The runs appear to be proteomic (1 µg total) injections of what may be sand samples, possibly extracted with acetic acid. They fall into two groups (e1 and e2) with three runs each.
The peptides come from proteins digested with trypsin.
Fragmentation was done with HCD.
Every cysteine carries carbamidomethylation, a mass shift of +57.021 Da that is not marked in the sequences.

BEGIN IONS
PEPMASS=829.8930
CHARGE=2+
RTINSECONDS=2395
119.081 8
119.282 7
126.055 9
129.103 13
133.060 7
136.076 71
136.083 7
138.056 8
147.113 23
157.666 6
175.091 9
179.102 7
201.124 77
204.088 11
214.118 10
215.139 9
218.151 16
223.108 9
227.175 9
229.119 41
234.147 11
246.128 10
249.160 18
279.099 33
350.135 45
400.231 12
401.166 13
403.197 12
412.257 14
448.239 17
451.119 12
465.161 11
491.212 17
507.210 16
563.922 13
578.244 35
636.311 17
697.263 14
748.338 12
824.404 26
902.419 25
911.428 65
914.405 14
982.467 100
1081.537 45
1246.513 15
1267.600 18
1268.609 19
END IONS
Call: DIYDAVASTSSTTEAK (0.99)
Molecular formula: C69H111N17O30; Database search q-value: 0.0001; Precursor neutral mass: 1657.771 Da
Assigned peaks: y1-H2O 129.103 | Imm-Y 136.076 | y1 147.113 | a2 201.124 | y2 218.151 | b2 229.119 | internal-YD 279.099 | internal-YDA 350.135 | y4 448.239 | b4 507.210 | b5 578.244 | y6 636.311 | b7 748.338 | y8 824.404 | y9 911.428 | y10 982.467 | y11 1081.537 | y13 1267.600 | y13 isotope 1268.609